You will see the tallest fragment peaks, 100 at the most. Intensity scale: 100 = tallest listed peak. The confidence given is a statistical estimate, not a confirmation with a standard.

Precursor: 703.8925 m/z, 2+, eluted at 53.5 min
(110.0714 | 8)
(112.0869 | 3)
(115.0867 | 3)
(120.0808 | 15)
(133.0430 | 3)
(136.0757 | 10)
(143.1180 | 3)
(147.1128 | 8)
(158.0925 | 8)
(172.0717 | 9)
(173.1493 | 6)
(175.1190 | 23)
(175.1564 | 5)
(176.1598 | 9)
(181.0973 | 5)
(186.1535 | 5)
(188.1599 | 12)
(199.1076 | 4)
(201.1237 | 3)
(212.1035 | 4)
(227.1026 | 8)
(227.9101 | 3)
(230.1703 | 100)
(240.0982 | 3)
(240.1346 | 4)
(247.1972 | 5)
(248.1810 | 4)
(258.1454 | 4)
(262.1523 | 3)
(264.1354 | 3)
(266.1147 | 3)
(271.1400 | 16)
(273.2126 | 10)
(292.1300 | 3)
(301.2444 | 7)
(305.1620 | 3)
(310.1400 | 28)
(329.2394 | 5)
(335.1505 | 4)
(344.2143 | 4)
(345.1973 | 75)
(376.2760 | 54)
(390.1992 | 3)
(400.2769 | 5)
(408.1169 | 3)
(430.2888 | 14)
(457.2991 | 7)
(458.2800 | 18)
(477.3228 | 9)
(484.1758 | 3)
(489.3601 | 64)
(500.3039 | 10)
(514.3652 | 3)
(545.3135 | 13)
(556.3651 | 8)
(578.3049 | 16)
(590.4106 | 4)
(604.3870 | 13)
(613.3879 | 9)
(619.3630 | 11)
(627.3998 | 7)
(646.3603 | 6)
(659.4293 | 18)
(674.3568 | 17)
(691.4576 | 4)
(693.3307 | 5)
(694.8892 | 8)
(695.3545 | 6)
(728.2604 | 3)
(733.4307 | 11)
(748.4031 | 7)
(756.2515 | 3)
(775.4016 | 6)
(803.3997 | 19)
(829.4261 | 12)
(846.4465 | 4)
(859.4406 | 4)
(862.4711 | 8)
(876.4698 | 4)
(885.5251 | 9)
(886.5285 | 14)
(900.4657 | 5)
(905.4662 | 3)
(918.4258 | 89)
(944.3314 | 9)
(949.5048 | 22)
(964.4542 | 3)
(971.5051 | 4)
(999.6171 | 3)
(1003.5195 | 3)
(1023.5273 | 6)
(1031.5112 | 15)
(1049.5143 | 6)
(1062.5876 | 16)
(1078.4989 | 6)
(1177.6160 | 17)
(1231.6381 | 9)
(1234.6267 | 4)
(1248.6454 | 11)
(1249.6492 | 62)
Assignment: (+229.16)-DISEEDIK(+229.16) - high, 99%
Precursor error: -0.1 ppm | Intensity explained: 48% | Bonds covered: 7 of 7 | Protein: Peroxisomal ATPase PEX1 (PEX1, O43933) | Organism: Homo sapiens | Residues the ladder does not order: none
Assignments:
- 230.1703: whole tag
- 345.1973: b(1)+
- 376.2760: y(1)+
- 430.2888: a(2)+
- 458.2800: b(2)+
- 489.3601: y(2)+
- 545.3135: b(3)+
- 604.3870: y(3)+
- 646.3603: a(4)+
- 674.3568: b(4)+
- 694.8892: prec-H2O++
- 733.4307: y(4)+
- 775.4016: a(5)+
- 803.3997: b(5)+
- 862.4711: y(5)+
- 918.4258: b(6)+
- 949.5048: y(6)+
- 1003.5195: a(7)+
- 1031.5112: b(7)+
- 1062.5876: y(7)+

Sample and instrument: The sample comes from Homo sapiens. The study asks how N-glycosylation and ER quality control factors limit plasma membrane trafficking of PMP22 and its Charcot-Marie-Tooth disease variants. Myc-tagged wild type, glycosylation-deficient N41Q and unstable L16P PMP22 were expressed in HEK293 cells and co-immunoprecipitated with anti-myc beads; interacting proteins were quantified by TMT 6-plex against mock (untagged) controls. HEK293 cells transfected with myc-PMP22 variants; anti-myc co-IP from CHAPS lysates, chloroform/methanol precipitation, trypsin digestion, TMT 6-plex labelling; MudPIT LC-MS/MS on Q Exactive HF or Exploris 480, DDA HCD. Sample conditions: strain: HEK293; material: cell lysate; treatment: anti-myc co-immunoprecipitation (PMP22 bait); extract: anti-myc immunoprecipitate; method: TMT 6-plex, MudPIT LC-MS/MS. Proteolytic enzyme: trypsin. MS/MS fragmentation: HCD.